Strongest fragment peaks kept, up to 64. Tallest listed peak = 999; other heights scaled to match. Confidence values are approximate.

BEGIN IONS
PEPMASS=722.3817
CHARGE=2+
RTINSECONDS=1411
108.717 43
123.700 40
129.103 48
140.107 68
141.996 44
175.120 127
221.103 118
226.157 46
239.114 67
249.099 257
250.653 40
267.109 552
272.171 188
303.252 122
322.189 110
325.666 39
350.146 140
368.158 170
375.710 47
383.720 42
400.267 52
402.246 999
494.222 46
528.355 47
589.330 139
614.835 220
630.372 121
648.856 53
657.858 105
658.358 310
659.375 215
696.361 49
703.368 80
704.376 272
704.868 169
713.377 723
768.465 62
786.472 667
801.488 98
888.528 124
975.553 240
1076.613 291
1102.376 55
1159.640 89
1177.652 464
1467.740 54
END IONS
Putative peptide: EHTTSSSVSKKPR
P(correct): 0.99
Modified residues: none
Monoisotopic mass: 1442.7478 Da
Precursor error: +0.8 ppm
Cleavages seen: 10 of 12
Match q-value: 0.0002
Protein: Spliceosome-associated protein CWC15 homolog (CWC15, Q9P013)
Residues: 82-94
Measured neutral mass: 1442.749 Da
Order taken from the database: S7-S9
Identified fragments:
y_1 175.12
y_2 272.17
y_3 400.27
y_4 528.36
y_7 801.49
y_8 888.53
y_9 975.55
y_10 1076.61
y_11 1177.65
y_11++ 589.33
y_12++ 657.86
b_2 267.11
b_3 368.16
y_11-H2O 1159.64
y_12-H2O++ 648.86
b_2-H2O 249.10
b_3-H2O 350.15
a_2 239.11
precursor-H2O++ 713.38

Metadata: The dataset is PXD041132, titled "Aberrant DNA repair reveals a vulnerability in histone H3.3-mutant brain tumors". The sample under study is from Homo sapiens. Recorded for this sample: strain: U2OS; material: cells (histone gel bands from total extract). Cleaved with trypsin. Fragmentation: HCD; instrument: Q Exactive HF.